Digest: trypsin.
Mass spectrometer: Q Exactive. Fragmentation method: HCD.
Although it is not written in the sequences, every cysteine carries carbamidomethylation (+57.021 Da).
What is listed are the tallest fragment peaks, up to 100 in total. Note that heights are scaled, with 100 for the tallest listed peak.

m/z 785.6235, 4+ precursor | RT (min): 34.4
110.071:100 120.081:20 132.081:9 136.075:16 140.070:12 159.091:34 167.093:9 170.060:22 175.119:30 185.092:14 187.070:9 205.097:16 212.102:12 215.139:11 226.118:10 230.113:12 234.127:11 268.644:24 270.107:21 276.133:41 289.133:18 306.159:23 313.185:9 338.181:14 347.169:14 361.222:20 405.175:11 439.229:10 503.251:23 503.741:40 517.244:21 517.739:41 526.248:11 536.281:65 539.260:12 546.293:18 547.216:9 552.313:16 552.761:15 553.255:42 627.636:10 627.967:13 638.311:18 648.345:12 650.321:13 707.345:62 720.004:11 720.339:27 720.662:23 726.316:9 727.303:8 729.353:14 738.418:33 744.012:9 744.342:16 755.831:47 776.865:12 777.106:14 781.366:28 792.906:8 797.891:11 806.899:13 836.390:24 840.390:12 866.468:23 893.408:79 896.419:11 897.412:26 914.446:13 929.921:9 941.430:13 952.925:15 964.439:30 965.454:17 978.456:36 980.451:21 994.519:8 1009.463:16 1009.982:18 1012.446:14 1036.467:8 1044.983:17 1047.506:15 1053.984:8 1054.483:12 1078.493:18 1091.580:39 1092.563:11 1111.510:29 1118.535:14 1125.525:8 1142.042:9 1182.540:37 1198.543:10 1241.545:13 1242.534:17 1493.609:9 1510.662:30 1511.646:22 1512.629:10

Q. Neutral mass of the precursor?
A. (m/z − 1.00728) × 4 = 3138.465 Da.

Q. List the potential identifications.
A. QTFTHEIGHALGLSHPGDYNAGEGNPTYR
Confidence: very strong

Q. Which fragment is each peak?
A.
imm H 110.071
y8+ 893.408
y4+ 536.281
y6+ 707.345
y14++ 755.831
b10-NH3++ 553.255
b9-NH3++ 517.739
y9+ 964.439
y1+ 175.119
y14+ 1510.662
precursor-NH3++++ 781.366
b8-NH3+ 897.412
y4++ 268.644
y7+ 836.390
b9-H2O++ 517.244
int. PGD 270.107
imm F 120.081
y10+ 1078.493
b12-NH3++ 638.311
y20++ 1044.983
imm Y 136.075
y19++ 1009.463
b6+ 744.342
y18++ 952.925
b10-H2O++ 552.761
y2+ 338.181
b18-NH3++ 941.430
b8+ 914.446
y11+ 1241.545
y5+ 650.321
b15-NH3++ 806.899
b2+ 230.113
b2-H2O+ 212.102
b7-NH3+ 840.390
b9++ 526.248
b8-H2O+ 896.419
y3+ 439.229
b6-H2O+ 726.316
y14-NH3+ 1493.609
int. GE 187.070
int. PGDYN 547.216
y22++ 1142.042
y20-NH3++ 1036.467
b6-NH3+ 727.303

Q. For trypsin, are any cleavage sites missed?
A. The peptide contains none.